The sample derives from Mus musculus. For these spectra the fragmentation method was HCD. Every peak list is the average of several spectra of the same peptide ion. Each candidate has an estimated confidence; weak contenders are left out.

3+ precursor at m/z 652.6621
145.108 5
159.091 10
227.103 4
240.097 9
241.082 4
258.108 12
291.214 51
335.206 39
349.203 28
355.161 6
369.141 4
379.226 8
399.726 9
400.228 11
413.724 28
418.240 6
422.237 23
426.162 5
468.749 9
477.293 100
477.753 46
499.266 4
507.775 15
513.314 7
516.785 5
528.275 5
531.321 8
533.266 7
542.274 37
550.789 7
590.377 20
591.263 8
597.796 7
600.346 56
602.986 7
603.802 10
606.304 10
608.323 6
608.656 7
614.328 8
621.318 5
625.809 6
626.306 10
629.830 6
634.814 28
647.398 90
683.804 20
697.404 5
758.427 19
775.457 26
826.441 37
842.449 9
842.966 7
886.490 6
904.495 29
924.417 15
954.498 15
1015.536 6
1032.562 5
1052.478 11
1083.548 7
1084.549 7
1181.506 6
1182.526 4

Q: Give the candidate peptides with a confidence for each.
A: [+144.1021]-VSSLS[+79.9663]PEQEQGLWK[+144.1021], very high

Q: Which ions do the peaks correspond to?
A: 291.214 y1, 477.293 y2, 590.377 y3, 647.398 y4, 775.457 y5, 904.495 y6, 1032.562 y7, 516.785 y7++, 629.830 y9++, 418.240 b3, 531.321 b4, 924.417 b7, 1052.478 b8, 758.427 y5-NH3, 886.490 y6-H2O, 1015.536 y7-NH3, 507.775 y7-H2O++, 621.318 y9-NH3++, 400.228 b3-H2O, 513.314 b4-H2O, 600.346 b5-H3PO4, 697.404 b6-H3PO4, 826.441 b7-H3PO4, 954.498 b8-H3PO4, 1083.548 b9-H3PO4, 227.103 int. PE, 240.097 int. EQ-H2O, 258.108 int. EQ, 355.161 int. PEQ, 159.091 imm W, 145.108 cleaved tag, 1084.549 b9-H3PO4 iso1